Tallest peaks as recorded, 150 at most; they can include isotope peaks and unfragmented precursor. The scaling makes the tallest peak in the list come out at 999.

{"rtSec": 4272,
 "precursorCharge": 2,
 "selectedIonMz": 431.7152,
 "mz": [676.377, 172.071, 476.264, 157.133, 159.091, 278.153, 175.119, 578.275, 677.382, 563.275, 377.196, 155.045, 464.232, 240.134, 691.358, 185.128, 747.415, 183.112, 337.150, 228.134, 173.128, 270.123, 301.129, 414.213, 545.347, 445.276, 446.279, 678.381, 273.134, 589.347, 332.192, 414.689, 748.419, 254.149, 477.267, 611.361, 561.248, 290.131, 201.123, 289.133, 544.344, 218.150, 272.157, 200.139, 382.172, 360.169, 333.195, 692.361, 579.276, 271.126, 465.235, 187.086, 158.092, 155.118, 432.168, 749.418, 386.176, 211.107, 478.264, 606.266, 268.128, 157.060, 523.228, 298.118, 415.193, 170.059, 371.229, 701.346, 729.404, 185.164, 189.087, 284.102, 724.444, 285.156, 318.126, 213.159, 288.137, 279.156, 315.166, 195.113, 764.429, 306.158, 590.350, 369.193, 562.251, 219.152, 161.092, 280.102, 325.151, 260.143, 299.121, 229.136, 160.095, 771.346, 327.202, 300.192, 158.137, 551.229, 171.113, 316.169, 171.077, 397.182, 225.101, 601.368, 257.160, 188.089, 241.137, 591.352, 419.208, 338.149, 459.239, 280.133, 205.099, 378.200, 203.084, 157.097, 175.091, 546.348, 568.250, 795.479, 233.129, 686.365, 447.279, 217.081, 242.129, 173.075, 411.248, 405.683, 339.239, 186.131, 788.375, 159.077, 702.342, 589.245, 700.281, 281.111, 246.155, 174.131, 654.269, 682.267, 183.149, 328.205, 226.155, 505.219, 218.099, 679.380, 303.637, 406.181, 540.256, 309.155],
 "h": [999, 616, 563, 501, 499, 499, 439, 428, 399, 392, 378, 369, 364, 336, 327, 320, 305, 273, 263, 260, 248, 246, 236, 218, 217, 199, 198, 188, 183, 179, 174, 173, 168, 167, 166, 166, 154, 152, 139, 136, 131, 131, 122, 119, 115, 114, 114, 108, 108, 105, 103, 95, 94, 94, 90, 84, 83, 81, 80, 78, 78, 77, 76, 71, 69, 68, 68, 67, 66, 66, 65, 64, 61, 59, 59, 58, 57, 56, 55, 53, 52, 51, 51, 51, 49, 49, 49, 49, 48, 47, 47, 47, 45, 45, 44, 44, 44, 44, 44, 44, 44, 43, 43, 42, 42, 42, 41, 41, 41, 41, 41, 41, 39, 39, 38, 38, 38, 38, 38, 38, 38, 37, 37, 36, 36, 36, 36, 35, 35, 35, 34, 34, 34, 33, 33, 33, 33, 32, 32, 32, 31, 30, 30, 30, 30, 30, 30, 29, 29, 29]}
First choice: GNLNWMK (very likely)
Modifications: none
Molecular formula: C38H59N11O10S
Monoisotopic mass: 861.4167 Da
Precursor mass error: -1.0 ppm
Cleavages seen: 4 of 6
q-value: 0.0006
From protein: Glutamate synthase [NADPH] large chain (gltB, Q5LLZ6)
Protein's organism: Ruegeria pomeroyi
Neutral mass: 861.416 Da
Residues whose order the peaks leave open: G1-N2, M6-K7
Interpreted peaks: 278.15 = y2 | 464.23 = y3 | 578.28 = y4 | 691.36 = y5 | 172.07 = b2 | 285.16 = b3 | 260.14 = y2-H2O | 561.25 = y4-NH3 | 788.38 = y6-NH3 | 155.05 = b2-NH3 | 268.13 = b3-NH3 | 382.17 = b4-NH3 | 568.25 = b5-NH3 | 257.16 = a3 | 414.21 = internal LNW | 432.17 = internal NWM | 159.09 = imm(W) | 160.10 = imm(W) isotope | 173.08 = b2 isotope | 279.16 = y2 isotope | 465.24 = y3 isotope | 562.25 = y4-NH3 isotope | 579.28 = y4 isotope | 692.36 = y5 isotope
Probably co-isolated: LASIVAMR (2+), giving 175.12 = y1 | 185.13 = b2 | 306.16 = y2 | 377.20 = y3 | 476.26 = y4 | 589.35 = y5 | 676.38 = y6 | 747.42 = y7

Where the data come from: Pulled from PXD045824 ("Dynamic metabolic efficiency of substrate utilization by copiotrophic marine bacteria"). Species listed for the study: Alteromonas macleodii and Ruegeria pomeroyi DSS-3. Sample details: strain: DSS-3; material: cells; medium: acetate. Digested with trypsin. What were the spectra measured on? Orbitrap Fusion.